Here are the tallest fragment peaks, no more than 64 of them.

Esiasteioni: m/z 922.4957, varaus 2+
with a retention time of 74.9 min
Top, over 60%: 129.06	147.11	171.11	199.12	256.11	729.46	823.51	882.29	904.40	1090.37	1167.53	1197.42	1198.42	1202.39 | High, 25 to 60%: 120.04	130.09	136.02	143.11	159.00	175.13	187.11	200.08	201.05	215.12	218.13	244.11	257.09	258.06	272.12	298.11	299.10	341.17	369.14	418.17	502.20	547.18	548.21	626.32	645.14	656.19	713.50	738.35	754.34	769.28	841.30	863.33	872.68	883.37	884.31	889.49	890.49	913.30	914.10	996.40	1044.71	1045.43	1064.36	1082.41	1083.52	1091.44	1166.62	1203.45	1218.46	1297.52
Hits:
1) VVGLQEKWDELESLAK: near certain
Chemical formula: C83H134N20O27; Mass error: +2.2 ppm; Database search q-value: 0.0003; Source protein: Spectrin alpha chain (A0A913XIN2); Species: Exaiptasia diaphana; Observed mass: 1842.977 Da; Residues whose order the peaks leave open: Q5-E6, D9-L11, S13-L14
Annotation: y1-H2O = 129.06, y1 = 147.11, imm. W = 159.00, a2 = 171.11, b2 = 199.12, y2 = 218.13, b3 = 256.11, b4 = 369.14, y4 = 418.17, y5 = 547.18, b6 = 626.32, y12^2 = 738.35, b7 = 754.34, y14^2 = 823.51, y8 = 904.40, p-H2O^2 = 913.30, y9 = 1090.37, y9 iso1 = 1091.44, y10 = 1218.46

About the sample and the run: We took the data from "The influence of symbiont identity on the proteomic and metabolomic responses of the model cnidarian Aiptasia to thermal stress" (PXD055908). Organism of origin: Exaiptasia diaphana. Sample details: material: host tissue fraction (symbionts removed). Peptides were produced with trypsin as the protease. MS instrument: Orbitrap Fusion Lumos | fragmentation: HCD. Low-resolution MS/MS; allow 0.5 m/z on fragment masses.